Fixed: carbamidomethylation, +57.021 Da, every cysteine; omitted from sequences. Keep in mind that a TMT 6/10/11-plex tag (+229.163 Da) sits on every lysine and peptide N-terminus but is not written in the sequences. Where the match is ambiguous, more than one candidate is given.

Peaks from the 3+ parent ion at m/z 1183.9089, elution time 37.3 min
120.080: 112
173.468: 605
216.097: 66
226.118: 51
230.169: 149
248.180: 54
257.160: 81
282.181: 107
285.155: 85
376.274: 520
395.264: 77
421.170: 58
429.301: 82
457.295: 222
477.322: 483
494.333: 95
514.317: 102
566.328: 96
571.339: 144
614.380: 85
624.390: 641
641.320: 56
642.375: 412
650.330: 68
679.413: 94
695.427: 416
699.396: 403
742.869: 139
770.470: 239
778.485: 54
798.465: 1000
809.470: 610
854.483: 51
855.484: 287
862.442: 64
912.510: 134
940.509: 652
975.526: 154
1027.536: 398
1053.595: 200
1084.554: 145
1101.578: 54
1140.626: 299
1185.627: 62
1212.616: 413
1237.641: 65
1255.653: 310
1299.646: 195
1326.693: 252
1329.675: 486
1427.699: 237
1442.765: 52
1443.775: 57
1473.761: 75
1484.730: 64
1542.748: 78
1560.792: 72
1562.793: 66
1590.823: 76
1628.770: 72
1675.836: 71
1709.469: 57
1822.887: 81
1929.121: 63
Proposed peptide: GGLGGAGVGGDGQSQGGSVFDSFADSLMNAFTK
Est. probability: 99%
Formula: C147[13C]8H239N39[15N]2O52S | Theoretical neutral mass: 3548.7248 Da | Precursor mass error: -5.6 ppm | Share of listed intensity explained: 77% | Cleavages seen: 28 of 32 | Observed mass: 3548.705 Da | Order not shown by the fragments: G1-L3, G17-S18, F20-D21
Assignments: b8 = 798.465; y6 = 940.509; y3 = 624.390; y5 = 809.470; y1 = 376.274; y2 = 477.322; y4 = 695.427; b13 = 1212.616; b6 = 642.375; b7 = 699.396; b11 = 1027.536; y9 = 1255.653; y8 = 1140.626; b9 = 855.484; y10 = 1326.693; a8 = 770.470; b15 = 1427.699; b3 = 457.295; y7 = 1053.595; b14 = 1299.646; whole tag = 230.169; b12 = 1084.554; b5 = 571.339; b10 = 912.510; imm. F = 120.080; b4 = 514.317; a6 = 614.380; internal GLGG = 285.155; a3 = 429.301; y14 = 1822.887; y11 = 1473.761; y12 = 1560.792; b18 = 1628.770; internal QS = 216.097; y9-H2O = 1237.641; b16 = 1484.730; internal DSFA = 421.170

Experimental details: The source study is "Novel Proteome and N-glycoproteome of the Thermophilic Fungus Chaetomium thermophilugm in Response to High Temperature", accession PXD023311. The sample material stems from Thermochaetoides thermophila. Protein digestion was performed with trypsin. Spectra were acquired by HCD fragmentation; the instrument was Q Exactive Plus.